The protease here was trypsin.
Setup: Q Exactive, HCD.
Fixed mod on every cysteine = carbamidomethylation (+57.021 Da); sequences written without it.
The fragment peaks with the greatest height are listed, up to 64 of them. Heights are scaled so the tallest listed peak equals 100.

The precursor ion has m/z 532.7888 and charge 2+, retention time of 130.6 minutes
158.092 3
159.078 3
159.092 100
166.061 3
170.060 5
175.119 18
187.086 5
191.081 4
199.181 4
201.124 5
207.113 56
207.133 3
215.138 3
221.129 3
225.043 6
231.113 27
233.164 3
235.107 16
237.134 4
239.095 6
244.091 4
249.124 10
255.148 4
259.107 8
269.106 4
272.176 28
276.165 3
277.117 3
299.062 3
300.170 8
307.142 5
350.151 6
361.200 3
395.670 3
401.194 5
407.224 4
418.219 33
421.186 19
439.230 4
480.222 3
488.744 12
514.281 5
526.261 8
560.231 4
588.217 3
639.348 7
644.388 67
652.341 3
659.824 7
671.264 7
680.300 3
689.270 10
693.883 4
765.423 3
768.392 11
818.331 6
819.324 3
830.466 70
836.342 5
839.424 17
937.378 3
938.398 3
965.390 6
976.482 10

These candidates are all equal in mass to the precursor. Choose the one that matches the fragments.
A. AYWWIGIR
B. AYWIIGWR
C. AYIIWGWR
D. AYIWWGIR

It is B, AYWIIGWR.

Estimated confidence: confident, 98%
Assigned peaks: 175.119 [y1 +R] | 361.200 [y2 +W] | 418.219 [y3 +G] | 644.388 [y5 +II] | 830.466 [y6 +W] | 235.107 [b2 +AY] | 421.186 [b3 +W] | 158.092 [y1-NH3] | 401.194 [y3-NH3] | 514.281 [y4-NH3] | 407.224 [y6-NH3++] | 207.113 [a2] | 272.176 [WI-CO internal] | 300.170 [WI internal] | 350.151 [YW internal] | 159.092 [imm W]
Apparently also in the isolation window: EFGGEVHAEISYTR (3+), giving 276.165 [y2] | 277.117 [b2] | 439.230 [y3] | 526.261 [y4] | 639.348 [y5] | 768.392 [y6] | 839.424 [y7] | 976.482 [y8]